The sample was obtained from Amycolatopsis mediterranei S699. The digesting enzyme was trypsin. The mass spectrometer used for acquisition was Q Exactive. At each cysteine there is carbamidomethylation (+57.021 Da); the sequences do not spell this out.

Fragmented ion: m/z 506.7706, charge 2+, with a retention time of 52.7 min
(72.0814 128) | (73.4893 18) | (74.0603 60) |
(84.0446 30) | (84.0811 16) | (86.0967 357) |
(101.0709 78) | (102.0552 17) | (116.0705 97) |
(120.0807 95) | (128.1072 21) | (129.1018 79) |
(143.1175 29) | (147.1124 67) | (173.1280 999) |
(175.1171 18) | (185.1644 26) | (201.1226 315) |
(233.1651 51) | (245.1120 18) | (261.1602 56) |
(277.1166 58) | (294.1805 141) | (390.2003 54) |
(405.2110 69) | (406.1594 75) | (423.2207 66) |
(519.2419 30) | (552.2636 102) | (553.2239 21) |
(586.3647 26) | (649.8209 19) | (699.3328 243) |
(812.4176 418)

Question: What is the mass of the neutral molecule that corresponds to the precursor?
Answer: A neutral mass of 1011.527 Da follows from (m/z − 1.00728) × 2.

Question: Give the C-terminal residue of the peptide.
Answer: Lysine, K.

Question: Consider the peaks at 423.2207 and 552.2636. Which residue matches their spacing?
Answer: A gap of 129.0429 fits glutamate (E), residue mass 129.0426.

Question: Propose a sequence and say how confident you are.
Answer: TVIFEEFK
Assignment confidence: almost certain, 99%
Also possible: -

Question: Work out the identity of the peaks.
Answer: 72.0814 = Imm-V; 74.0603 = a1; 84.0446 = Imm-E-H2O; 84.0811 = Imm-K-NH3; 86.0967 = Imm-L/I; 102.0552 = Imm-E; 120.0807 = Imm-F; 129.1018 = y1-H2O; 147.1124 = y1; 173.1280 = a2; 201.1226 = b2; 233.1651 = int. IF-CO; 261.1602 = int. IF; 277.1166 = int. FE; 294.1805 = y2; 390.2003 = int. IFE; 405.2110 = y3-H2O; 406.1594 = int. FEE; 423.2207 = y3; 519.2419 = int. IFEE; 552.2636 = y4; 553.2239 = int. FEEF; 699.3328 = y5; 812.4176 = y6